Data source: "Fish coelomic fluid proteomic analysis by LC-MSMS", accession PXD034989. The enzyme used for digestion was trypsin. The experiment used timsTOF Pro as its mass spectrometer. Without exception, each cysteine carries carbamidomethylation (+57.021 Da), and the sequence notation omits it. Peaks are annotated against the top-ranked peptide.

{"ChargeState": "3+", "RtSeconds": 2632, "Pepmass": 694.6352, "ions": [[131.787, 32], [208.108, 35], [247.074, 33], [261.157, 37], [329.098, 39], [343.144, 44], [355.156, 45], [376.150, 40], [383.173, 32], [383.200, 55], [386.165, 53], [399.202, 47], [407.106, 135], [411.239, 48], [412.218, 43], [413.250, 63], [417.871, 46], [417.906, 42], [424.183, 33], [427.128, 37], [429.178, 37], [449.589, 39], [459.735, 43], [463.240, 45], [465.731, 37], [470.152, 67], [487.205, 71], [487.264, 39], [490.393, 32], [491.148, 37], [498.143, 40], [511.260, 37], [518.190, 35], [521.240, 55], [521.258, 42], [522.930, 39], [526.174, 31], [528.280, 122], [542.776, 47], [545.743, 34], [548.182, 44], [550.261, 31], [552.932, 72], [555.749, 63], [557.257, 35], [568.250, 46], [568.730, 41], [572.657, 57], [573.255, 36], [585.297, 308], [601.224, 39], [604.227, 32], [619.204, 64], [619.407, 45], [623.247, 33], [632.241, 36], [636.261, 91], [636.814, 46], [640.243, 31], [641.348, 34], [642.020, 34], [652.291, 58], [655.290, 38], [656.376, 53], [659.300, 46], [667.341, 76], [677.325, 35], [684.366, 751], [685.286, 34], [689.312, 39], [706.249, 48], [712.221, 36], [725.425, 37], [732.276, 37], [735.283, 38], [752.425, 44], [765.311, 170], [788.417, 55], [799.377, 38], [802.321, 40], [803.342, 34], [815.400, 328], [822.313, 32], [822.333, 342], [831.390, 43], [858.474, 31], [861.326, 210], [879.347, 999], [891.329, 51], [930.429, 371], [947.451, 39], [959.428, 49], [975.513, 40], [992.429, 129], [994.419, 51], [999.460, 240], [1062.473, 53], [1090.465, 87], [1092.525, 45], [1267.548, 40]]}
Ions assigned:
879.347 y8
684.366 b7
930.429 b9
822.333 y7
815.400 b8
585.297 b6
861.326 y8-18
765.311 y6
407.106 int MDC
992.429 y9
528.280 b5
636.261 y5
1090.465 b10
667.341 b7-17
413.250 b4
521.240 y4
1062.473 a10
386.165 int VNDG
656.376 a7
399.202 b8-18^2+
659.300 b13^2+
261.157 y2
511.260 b5-17
545.743 b10^2+
247.074 int MD
Top candidate: KAVNDGVMDCLGGEDEMNK
Confidence: firm
Modified residues: only the fixed ones | Monoisotopic mass: 2080.8864 Da | Bond coverage: 13 of 18 | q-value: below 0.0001 | Measured neutral mass: 2080.884 Da | Order not fixed by the main ion series: K1-N4, E16-M17, N18-K19